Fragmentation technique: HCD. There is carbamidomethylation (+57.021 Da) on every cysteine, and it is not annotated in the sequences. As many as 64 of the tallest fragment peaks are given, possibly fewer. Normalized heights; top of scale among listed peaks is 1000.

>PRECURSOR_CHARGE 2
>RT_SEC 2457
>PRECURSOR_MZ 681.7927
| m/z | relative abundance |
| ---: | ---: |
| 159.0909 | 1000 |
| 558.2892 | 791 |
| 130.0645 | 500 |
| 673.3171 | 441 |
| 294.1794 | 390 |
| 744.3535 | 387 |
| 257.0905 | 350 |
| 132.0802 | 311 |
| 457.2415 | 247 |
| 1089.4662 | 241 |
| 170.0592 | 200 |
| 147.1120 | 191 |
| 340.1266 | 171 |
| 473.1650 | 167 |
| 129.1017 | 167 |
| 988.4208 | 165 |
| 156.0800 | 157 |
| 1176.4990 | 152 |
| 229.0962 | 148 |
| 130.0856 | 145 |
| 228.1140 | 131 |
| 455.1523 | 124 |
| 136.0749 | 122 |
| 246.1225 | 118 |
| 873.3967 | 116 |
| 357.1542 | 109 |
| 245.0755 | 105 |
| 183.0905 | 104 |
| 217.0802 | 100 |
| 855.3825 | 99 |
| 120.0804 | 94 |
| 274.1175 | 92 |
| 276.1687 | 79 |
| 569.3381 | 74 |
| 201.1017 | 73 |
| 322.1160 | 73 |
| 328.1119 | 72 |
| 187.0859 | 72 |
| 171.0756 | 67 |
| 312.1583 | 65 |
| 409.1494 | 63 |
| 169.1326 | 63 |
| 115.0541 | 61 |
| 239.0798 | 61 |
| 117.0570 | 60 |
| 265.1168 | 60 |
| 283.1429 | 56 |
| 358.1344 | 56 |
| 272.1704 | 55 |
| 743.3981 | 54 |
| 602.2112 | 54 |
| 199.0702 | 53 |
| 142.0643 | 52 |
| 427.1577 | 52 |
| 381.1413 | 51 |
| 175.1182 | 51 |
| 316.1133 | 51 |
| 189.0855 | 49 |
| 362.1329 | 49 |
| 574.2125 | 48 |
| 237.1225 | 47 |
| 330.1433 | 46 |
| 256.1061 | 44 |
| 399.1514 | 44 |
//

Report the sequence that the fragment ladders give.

Neutral mass 1361.571 Da (precursor m/z 681.7927, 2+).

Start at 19.018 (water plus a proton) and follow the y series from the C-terminus:
y1 147.1120: +128.0942 = K
y2 294.1794: +147.0674 = F
y3 457.2415: +163.0621 = Y
y4 558.2892: +101.0477 = T
y5 673.3171: +115.0279 = a gap consistent with D
y6 744.3535: +71.0364 = A
y7 873.3967: +129.0432 = E
y8 988.4208: +115.0241 = D
y9 1089.4662: +101.0454 = T
y10 1176.4990: +87.0328 = S
Whole peptide (MH+) minus the last y ion: 186.08 = W

That gives WSTDEA<115.0279>TYFK; these steps do not settle the rest.

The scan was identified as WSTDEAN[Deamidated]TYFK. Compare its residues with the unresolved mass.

115.0279: N[Deamidated], 115.027 by calculation
Peptide mass: 1361.578 Da (calculated).

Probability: 99%
Annotated peaks:
120.0804 → immonium F
129.1017 → y1-H2O
130.0856 → y1-NH3
136.0749 → immonium Y
147.1120 → y1
159.0909 → immonium W
171.0756 → ST-H2O internal
189.0855 → ST internal
199.0702 → TD-H2O internal
217.0802 → TD internal
237.1225 → TY-CO internal
245.0755 → DE internal
246.1225 → a2
256.1061 → b2-H2O
265.1168 → TY internal
274.1175 → b2
276.1687 → y2-H2O
294.1794 → y2
316.1133 → DEA internal
357.1542 → b3-H2O
457.2415 → y3
558.2892 → y4
673.3171 → y5
744.3535 → y6
855.3825 → y7-H2O
873.3967 → y7
988.4208 → y8
1089.4662 → y9
1176.4990 → y10